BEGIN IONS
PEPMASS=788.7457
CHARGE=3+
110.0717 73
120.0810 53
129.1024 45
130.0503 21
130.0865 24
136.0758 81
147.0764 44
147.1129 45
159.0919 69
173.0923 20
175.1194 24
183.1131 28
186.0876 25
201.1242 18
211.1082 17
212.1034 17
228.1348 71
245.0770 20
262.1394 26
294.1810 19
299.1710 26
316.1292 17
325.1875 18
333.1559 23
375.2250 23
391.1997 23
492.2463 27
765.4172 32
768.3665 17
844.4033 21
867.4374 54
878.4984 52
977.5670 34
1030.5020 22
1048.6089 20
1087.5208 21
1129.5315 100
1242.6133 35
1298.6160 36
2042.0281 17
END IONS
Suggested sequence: VPLHYAADYGQTAVLNYLLDK
Estimated confidence: 0.99
Mods: none | Calculated monoisotopic mass: 2363.2161 Da | Neutral mass: 2363.215 Da
Interpreted peaks:
147.1129  y1 +K
262.1394  y2 +D
375.2250  y3 +L
765.4172  y6 +NYL
878.4984  y7 +L
977.5670  y8 +V
1048.6089  y9 +A
867.4374  b8
1030.5020  b9 +Y
1087.5208  b10 +G
129.1024  y1-H2O
130.0865  y1-NH3
1298.6160  b12-H2O
173.0923  int. TA
186.0876  int. GQ
228.1348  int. LN
391.1997  int. LNY
110.0717  imm H
136.0758  imm Y

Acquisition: Species listed for the study: Spodoptera frugiperda and Trichoplusia ni. Conditions of this sample: strain: Sf21; material: cells; extract: tryptic peptides, high pH reversed-phase prefractionated; method: MaxQuant Andromeda peak list, HCD FTMS. The proteins had been digested by trypsin. Where isotope peaks gave a fragment's charge, it was converted to its singly charged m/z.